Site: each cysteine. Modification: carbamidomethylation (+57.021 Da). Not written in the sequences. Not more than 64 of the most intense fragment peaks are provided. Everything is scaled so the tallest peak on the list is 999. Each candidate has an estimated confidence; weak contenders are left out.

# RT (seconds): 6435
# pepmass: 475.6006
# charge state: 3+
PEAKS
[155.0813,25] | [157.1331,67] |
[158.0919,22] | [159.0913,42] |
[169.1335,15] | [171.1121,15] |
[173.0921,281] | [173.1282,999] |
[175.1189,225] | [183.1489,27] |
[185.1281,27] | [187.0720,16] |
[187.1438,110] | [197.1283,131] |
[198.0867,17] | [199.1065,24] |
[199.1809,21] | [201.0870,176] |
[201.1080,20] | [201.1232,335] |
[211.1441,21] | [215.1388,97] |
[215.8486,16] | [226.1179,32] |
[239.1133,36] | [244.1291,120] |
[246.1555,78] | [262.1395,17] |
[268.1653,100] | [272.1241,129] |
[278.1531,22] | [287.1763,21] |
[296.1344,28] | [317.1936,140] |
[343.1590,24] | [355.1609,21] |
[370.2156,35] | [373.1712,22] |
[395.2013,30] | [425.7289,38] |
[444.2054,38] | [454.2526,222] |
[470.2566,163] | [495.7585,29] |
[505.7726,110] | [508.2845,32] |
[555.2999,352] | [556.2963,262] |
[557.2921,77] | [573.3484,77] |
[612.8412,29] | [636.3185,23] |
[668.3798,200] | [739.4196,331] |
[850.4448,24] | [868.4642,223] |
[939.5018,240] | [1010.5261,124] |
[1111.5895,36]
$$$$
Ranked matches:
1) SLITAAEALTHAAR, probability 0.99
PTMs: none; Calculated monoisotopic mass: 1423.7783 Da; Intensity explained: 86%; Backbone bonds with an ion: 12 of 13; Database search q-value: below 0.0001; Protein: DinB family protein (SPO3281, Q5LND0); Protein positions: 20-33; Protein's organism: Ruegeria pomeroyi; Observed mass: 1423.780 Da
Ion assignments: 173.1282 (a2) | 555.2999 (y5) | 201.1232 (b2) | 739.4196 (y7) | 173.0921 (internal-TA) | 556.2963 (y11^2) | 939.5018 (y9) | 175.1189 (y1) | 868.4642 (y8) | 454.2526 (y4) | 668.3798 (y6) | 201.0870 (internal-AE) | 470.2566 (y9^2) | 317.1936 (y3) | 197.1283 (internal-IT-18) | 272.1241 (internal-AAE) | 244.1291 (internal-TAA) | 187.1438 (internal-IT-28) | 505.7726 (y10^2) | 215.1388 (internal-IT) | 246.1555 (y2) | 157.1331 (internal-AL-28) | 425.7289 (y8-18^2) | 1111.5895 (y11) | 239.1133 (internal-TH) | 370.2156 (y7^2) | 226.1179 (internal-TAA-18) | 612.8412 (y12^2) | 185.1281 (internal-AL) | 155.0813 (internal-TA-18) | 850.4448 (y8-18) | 343.1590 (internal-AAEA) | 158.0919 (y1-17) | 373.1712 (internal-TAAE) | 278.1531 (y5^2)

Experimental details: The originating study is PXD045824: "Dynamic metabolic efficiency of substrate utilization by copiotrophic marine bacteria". Species in the dataset: Alteromonas macleodii and Ruegeria pomeroyi DSS-3. Recorded for this sample: strain: DSS-3; material: cells; medium: acetate. Digest: trypsin. Data acquired on Orbitrap Fusion.